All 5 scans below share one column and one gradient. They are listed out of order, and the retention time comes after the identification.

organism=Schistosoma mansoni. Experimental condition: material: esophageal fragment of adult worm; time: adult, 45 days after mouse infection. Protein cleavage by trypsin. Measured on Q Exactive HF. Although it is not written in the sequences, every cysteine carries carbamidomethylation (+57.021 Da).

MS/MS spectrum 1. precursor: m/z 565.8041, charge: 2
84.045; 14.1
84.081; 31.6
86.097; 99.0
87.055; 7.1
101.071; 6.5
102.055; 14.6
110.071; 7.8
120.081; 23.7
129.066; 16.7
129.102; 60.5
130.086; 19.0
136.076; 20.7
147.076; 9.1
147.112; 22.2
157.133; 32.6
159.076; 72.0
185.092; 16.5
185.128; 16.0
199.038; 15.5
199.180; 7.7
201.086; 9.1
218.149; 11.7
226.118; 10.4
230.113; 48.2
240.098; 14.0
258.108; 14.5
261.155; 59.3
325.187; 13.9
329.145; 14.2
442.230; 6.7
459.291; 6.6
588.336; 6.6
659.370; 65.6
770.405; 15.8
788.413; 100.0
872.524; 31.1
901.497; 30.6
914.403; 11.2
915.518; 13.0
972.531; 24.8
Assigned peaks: 147.112 y1 +K, 218.149 y2 +A, 459.291 y4 +QL, 588.336 y5 +E, 659.370 y6 +A, 788.413 y7 +E, 901.497 y8 +L, 972.531 y9 +A, 159.076 b2 +SA, 230.113 b3 +A, 129.102 y1-H2O, 130.086 y1-NH3, 770.405 y7-H2O, 325.187 b4-H2O, 157.133 int. AL-CO, 185.128 int. AL, 201.086 int. EA, 240.098 int. EQ-H2O, 258.108 int. EQ, 329.145 int. AEQ, 442.230 int. AEQL, 84.045 imm. E-H2O, 84.081 imm. K-NH3, 86.097 imm. L/I, 101.071 imm. Q, 102.055 imm. E
Interpretation: SAALEAEQLAK
How sure: confident, 99%
RT: 36.8 min

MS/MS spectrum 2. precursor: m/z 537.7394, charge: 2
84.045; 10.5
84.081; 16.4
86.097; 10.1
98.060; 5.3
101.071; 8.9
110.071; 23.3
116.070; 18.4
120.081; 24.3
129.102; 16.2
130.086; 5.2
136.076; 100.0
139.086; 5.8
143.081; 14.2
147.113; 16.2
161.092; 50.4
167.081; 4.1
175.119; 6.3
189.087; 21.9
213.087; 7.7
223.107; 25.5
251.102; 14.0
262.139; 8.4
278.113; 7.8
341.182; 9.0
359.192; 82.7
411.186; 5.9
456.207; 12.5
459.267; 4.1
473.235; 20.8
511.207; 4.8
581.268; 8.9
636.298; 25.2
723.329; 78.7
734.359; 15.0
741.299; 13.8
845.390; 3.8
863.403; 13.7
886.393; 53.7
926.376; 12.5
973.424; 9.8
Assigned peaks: 147.113 y1 +K, 262.139 y2 +D, 359.192 y3 +P, 473.235 y4 +N, 636.298 y5 +Y, 723.329 y6 +S, 886.393 y7 +Y, 973.424 y8 +S, 189.087 b2 +TS, 129.102 y1-H2O, 130.086 y1-NH3, 341.182 y3-H2O, 456.207 y4-NH3, 161.092 a2, 213.087 int. PD, 223.107 int. SY-CO, 251.102 int. SY, 278.113 int. YN, 84.081 imm. K-NH3, 136.076 imm. Y
Interpretation: TSYSYNPDK
How sure: confident, 99%
RT: 26.4 min

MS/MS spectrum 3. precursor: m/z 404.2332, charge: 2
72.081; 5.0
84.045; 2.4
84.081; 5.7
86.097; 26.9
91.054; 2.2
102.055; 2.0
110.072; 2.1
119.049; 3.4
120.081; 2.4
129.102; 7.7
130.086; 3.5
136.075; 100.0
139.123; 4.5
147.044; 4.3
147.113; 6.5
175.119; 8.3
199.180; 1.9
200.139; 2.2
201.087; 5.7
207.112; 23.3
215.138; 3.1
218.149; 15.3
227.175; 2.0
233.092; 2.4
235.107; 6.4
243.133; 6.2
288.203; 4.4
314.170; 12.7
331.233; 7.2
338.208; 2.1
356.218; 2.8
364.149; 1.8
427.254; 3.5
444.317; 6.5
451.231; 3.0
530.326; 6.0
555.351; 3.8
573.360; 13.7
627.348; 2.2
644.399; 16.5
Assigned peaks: 147.113 y1 +K, 218.149 y2 +A, 331.233 y3 +I, 444.317 y4 +L, 573.360 y5 +E, 644.399 y6 +A, 235.107 b2 +YA, 364.149 b3 +E, 129.102 y1-H2O, 130.086 y1-NH3, 200.139 y2-H2O, 555.351 y5-H2O, 207.112 a2, 199.180 int. LI-CO, 201.087 int. AE, 215.138 int. EL-CO, 227.175 int. LI, 243.133 int. EL, 314.170 int. AEL, 338.208 int. ELI-H2O, 356.218 int. ELI, 427.254 int. AELI, 84.045 imm. E-H2O, 84.081 imm. K-NH3, 86.097 imm. L/I, 102.055 imm. E, 136.075 imm. Y
Interpretation: YAELIAK
How sure: confident, 99%
RT: 33.4 min

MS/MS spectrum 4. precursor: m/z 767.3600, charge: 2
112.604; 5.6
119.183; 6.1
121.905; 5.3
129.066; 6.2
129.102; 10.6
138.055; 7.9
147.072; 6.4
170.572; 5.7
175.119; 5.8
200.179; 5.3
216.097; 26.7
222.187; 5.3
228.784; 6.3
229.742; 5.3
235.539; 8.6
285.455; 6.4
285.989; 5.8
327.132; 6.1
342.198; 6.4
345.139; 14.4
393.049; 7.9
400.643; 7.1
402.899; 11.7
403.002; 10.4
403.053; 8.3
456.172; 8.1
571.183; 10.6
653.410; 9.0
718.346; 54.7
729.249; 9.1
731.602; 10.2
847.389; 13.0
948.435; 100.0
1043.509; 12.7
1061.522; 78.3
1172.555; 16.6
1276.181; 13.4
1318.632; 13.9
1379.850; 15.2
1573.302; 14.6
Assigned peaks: 175.119 y1 +R, 718.346 y6, 847.389 y7 +E, 948.435 y8 +T, 1061.522 y9 +L, 1318.632 y11 +EQ, 216.097 b2 +TN, 345.139 b3 +E, 1043.509 y9-H2O, 1172.555 y10-NH3, 327.132 b3-H2O, 456.172 b4-NH3
Interpretation: TNEQLTESQEQAR
How sure: confident, 99%
RT: 23.7 min

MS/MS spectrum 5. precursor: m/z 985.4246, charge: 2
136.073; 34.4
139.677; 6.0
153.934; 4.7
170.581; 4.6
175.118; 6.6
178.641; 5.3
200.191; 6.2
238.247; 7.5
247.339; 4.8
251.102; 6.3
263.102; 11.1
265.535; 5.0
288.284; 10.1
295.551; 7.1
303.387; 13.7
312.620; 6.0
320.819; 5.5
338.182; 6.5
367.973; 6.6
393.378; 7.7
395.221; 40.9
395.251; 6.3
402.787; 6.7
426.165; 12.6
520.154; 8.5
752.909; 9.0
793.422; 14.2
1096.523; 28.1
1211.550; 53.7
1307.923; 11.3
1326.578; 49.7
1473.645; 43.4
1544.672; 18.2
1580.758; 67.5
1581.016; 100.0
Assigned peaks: 175.118 y1 +R, 338.182 y2 +Y, 793.422 y6, 1096.523 y9 +TSD, 1211.550 y10 +D, 1326.578 y11 +D, 1473.645 y12 +F, 1544.672 y13 +A, 263.102 b2 +FD, 426.165 b3 +Y, 136.073 imm. Y
Interpretation: FDYAFDDTSDNELVYR
How sure: confident, 99%
RT: 64.7 min